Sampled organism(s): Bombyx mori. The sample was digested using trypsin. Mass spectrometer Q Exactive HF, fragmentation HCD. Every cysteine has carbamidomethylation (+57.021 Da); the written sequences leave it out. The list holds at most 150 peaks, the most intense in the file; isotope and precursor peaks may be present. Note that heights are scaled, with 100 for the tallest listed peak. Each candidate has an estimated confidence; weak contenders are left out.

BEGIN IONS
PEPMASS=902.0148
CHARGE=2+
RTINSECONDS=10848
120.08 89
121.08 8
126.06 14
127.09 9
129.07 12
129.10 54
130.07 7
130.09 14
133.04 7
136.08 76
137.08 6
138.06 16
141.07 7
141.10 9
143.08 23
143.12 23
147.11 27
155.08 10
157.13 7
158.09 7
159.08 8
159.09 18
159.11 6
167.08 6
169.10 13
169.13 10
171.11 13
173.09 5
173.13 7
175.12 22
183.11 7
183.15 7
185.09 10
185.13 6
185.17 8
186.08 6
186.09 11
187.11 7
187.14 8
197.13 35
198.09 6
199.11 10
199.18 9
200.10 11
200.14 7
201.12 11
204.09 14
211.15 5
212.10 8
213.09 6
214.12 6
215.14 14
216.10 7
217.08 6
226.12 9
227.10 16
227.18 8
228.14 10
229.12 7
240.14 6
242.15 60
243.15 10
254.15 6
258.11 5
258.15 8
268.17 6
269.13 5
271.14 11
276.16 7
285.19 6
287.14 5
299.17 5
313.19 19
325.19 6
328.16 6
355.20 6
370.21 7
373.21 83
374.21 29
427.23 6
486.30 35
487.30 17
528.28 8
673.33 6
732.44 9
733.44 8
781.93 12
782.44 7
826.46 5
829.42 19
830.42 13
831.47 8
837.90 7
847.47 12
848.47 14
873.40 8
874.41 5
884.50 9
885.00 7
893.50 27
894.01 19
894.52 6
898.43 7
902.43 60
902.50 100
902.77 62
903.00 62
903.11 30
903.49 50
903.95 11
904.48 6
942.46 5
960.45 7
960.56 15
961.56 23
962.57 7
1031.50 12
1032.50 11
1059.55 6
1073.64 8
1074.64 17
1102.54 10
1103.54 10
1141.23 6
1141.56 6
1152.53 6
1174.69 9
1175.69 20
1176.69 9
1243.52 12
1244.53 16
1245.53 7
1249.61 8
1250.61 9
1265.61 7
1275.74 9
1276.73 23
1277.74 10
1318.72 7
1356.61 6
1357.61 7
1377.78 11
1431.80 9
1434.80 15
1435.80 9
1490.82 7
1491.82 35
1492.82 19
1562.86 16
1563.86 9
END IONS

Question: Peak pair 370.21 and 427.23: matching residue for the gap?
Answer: The peaks are 57.02 apart, matching glycine (G) with residue mass 57.02.

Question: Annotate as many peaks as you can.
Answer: 147.11 y1 +K; 276.16 y2 +E; 373.21 y3 +P; 486.30 y4 +L; 732.44 y6 +FV; 847.47 y7 +D; 1174.69 y10 +TII; 1275.74 y11 +T; 1490.82 y14 +GGT; 143.08 b2 +AA; 242.15 b3 +V; 313.19 b4 +A; 370.21 b5 +G; 427.23 b6 +G; 528.28 b7 +T; 129.10 y1-18; 130.09 y1-17; 258.15 y2-18; 355.20 y3-18; 285.19 a4; 186.09 int(AGG); 198.09 int(GGT-18); 216.10 int(GGT); 228.14 int(VAG); 287.14 int(AGGT); 299.17 int(AVAG); 120.08 imm F; 121.08 imm F iso1; 243.15 b3 iso1; 374.21 y3 iso1; 487.30 y4 iso1

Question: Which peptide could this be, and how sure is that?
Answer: AAVAGGTTTIIDFVLPEK
Assignment confidence: 0.99
Alternative assignments: none

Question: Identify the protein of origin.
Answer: dihydropyrimidinase (A0A8R2C6F0), residues 100 to 117 (shared; other genes: 3).

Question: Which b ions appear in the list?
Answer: b2, b3, b4, b5, b6 and b7.